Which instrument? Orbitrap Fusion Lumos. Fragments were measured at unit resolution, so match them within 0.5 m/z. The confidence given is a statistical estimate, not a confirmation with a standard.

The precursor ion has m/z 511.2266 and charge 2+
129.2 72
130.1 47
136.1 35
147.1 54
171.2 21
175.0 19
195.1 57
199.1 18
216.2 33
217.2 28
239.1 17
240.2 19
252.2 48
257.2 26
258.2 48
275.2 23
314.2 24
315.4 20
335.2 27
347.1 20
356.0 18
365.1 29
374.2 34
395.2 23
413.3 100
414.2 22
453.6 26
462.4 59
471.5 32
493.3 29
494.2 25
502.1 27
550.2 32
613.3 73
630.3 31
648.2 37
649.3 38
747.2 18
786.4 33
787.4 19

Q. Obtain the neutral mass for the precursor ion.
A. Subtract 1.00728 from the m/z and multiply the result by 2: 1020.439 Da.

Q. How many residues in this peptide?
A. 9 residues.

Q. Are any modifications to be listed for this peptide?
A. Yes. Mods: phosphorylation on S3.

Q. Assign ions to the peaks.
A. y1 +K (147.1), y2 +Q (275.2), y3 +V (374.2), b2 +HG (195.1), b6 (648.2), b7 +V (747.2), y2-H2O (257.2), y8-H3PO4 (786.4), b4-H3PO4 (335.2), b6-H3PO4 (550.2), b7-H3PO4 (649.3), prec-H3PO4 2+ (462.4), y8-H3PO4 13C (787.4)

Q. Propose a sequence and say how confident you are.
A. HGS[Phospho]ASQVQK
Confidence: 0.98

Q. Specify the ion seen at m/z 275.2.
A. m/z 275.2 is due to y2, that is, the last 2 residues (QK), charge 1+.

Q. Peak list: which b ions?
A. b2, b6 and b7.

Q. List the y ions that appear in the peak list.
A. y1, y2 and y3.